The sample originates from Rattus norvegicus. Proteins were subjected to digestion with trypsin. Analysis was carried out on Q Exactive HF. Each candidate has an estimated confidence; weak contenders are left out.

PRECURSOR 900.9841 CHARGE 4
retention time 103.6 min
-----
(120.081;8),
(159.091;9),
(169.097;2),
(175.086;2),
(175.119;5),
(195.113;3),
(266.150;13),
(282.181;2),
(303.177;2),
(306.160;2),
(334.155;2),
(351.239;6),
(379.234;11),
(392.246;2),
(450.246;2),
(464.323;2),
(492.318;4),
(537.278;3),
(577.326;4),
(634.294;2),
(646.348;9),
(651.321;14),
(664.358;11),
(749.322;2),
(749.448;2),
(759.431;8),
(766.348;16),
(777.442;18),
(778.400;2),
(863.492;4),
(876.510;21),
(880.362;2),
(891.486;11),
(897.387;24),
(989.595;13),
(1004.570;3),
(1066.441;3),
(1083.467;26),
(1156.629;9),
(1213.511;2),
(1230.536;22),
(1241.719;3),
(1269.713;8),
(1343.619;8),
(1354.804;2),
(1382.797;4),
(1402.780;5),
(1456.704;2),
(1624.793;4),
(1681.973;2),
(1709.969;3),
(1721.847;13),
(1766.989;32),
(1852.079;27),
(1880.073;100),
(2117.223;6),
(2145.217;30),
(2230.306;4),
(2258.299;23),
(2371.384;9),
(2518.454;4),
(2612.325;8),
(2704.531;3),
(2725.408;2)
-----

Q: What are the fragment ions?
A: 175.119 [y1 +R] | 303.177 [y2 +Q] | 450.246 [y3 +F] | 537.278 [y4 +S] | 651.321 [y5 +N] | 766.348 [y6 +D] | 897.387 [y7 +M] | 1083.467 [y8 +W] | 1230.536 [y9 +F] | 1343.619 [y10 +I] | 1456.704 [y11 +I] | 1624.793 [y13 +PA] | 1721.847 [y14 +P] | 2612.325 [y22] | 2725.408 [y23 +L] | 392.246 [b1 +(tmtpro)-S] | 577.326 [b3 +GQ] | 664.358 [b4 +S] | 777.442 [b5 +L] | 876.510 [b6 +V] | 989.595 [b7 +L] | 1402.780 [b10 +PC(cam)R] | 1709.969 [b13 +PPI] | 1766.989 [b14 +G] | 1880.073 [b15 +L] | 2145.217 [b18 +PPA] | 2258.299 [b19 +I] | 2371.384 [b20 +I] | 2518.454 [b21 +F] | 2704.531 [b22 +W] | 634.294 [y5-NH3] | 749.322 [y6-NH3] | 880.362 [y7-NH3] | 1066.441 [y8-NH3] | 1213.511 [y9-NH3] | 646.348 [b4-H2O] | 759.431 [b5-H2O] | 749.448 [a5] | 1681.973 [a13] | 1852.079 [a15] | 2117.223 [a18] | 2230.306 [a19] | 169.097 [internal PA] | 195.113 [internal PP] | 266.150 [internal PPA] | 282.181 [internal PAI] | 306.160 [internal FW-CO] | 334.155 [internal FW] | 379.234 [internal LPPA] | 492.318 [internal PPAII] | 120.081 [imm F] | 159.091 [imm W]

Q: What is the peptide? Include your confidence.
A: (tmtpro)-SGQSLVLPC(cam)RPPIGLPPAIIFWMDNSFQR, confident

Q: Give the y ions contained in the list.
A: y1, y2, y3, y4, y5, y6, y7, y8, y9, y10, y11, y13, y14, y22 and y23.

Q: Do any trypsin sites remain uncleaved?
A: No missed sites.

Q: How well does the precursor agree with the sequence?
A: The calculated m/z comes out at 900.9840, for an error of +0.1 ppm.

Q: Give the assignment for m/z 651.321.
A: m/z 651.321 corresponds to y5, i.e. the last 5 residues (NSFQR), charge 1+.